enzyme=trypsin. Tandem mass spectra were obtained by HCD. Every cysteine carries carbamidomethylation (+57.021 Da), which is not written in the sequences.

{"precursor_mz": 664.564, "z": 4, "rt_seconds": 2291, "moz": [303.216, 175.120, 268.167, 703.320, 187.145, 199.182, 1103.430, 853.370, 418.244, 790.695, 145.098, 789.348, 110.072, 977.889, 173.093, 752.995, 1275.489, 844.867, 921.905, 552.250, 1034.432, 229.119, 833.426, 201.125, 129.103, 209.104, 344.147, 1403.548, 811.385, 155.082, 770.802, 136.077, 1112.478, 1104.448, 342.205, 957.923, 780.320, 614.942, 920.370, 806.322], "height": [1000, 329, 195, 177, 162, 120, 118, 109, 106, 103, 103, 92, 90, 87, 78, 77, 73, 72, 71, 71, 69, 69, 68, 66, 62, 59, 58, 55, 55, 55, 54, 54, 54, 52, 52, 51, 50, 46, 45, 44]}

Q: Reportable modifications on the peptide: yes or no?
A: Yes. The peptide carries the following: deamidation on N12.

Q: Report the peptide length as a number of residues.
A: 23 amino acid residues.

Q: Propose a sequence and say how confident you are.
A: ATIIDLDAHQGN[Deamidated]GHERDFMDDKR
Confidence: high, 98%

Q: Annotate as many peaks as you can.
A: y1 at 175.12; y2 at 303.22; y3 at 418.24; y6 at 811.39; y11++ at 703.32; y13++ at 789.35; y14++ at 853.37; y15++ at 921.91; y15+++ at 614.94; y19+++ at 753.00; y20+++ at 790.70; b2 at 173.09; y14-NH3++ at 844.87; b2-H2O at 155.08; b3-H2O at 268.17; a2 at 145.10; int ID-CO at 201.13; int AH at 209.10; int ID at 229.12; int IID at 342.21; int DLD at 344.15; Imm-H at 110.07

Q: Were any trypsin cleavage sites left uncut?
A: Missed cleavages: 2; C-terminal to R16 and K22.

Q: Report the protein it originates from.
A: Histone deacetylase 11 (HDAC11, Q96DB2), residues 175 to 197.

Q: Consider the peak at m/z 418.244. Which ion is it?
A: The ion y3 accounts for m/z 418.244: the last 3 residues (DKR), charge 1+.

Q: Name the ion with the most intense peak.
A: Assignment for m/z 303.216: y2, i.e. the last 2 residues (KR), charge 1+.